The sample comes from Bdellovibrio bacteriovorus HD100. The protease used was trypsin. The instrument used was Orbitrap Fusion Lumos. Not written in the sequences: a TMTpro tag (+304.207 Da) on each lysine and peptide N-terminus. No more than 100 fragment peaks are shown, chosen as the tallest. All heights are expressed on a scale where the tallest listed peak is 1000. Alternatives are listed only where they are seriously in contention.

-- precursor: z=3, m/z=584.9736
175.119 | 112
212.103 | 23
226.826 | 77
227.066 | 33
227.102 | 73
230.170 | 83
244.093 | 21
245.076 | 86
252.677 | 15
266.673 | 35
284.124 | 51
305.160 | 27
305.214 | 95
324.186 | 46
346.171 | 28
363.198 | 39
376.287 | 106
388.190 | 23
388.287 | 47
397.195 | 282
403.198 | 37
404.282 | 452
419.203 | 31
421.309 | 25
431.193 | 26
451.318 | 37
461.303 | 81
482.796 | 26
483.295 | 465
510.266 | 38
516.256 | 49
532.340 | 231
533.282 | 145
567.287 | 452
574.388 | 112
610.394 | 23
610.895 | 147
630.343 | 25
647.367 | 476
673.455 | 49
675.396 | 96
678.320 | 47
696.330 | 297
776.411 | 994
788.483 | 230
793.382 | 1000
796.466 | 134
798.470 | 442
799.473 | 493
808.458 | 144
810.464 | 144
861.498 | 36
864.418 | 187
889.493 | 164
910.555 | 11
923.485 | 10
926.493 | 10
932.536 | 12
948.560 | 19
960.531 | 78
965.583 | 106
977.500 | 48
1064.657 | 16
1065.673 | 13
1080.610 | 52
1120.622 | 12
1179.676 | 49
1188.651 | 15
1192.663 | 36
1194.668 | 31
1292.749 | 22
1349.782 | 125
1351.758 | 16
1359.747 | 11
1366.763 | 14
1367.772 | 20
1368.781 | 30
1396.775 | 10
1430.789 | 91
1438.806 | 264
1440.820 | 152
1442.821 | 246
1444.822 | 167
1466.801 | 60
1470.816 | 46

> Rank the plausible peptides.
- VQDELAPEGFSTR 0.99

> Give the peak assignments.
793.382 [y7], 776.411 [b4], 647.367 [b3], 567.287 [y5], 404.282 [b1], 696.330 [y6], 397.195 [y7++], 532.340 [b2], 864.418 [y8], 889.493 [b5], 175.119 [y1], 376.287 [a1], 305.214 [whole tag], 245.076 [int. DE], 960.531 [b6], 227.102 [int. PE], 284.124 [int. PEG], 977.500 [y9], 678.320 [y6-H2O], 363.198 [y3], 510.266 [y4], 861.498 [a5], 227.066 [int. DE-H2O], 346.171 [y3-NH3], 431.193 [int. PEGF], 630.343 [b3-NH3], 388.190 [y7-H2O++], 244.093 [int. QD], 932.536 [a6]
Likely co-fragmented peptide: VGLVDKPNFR (3+), giving 461.303 [b2], 533.282 [y4], 574.388 [b3], 673.455 [b4], 788.483 [b5], 965.583 [y5], 1080.610 [y6], 1179.676 [y7], 1349.782 [y9]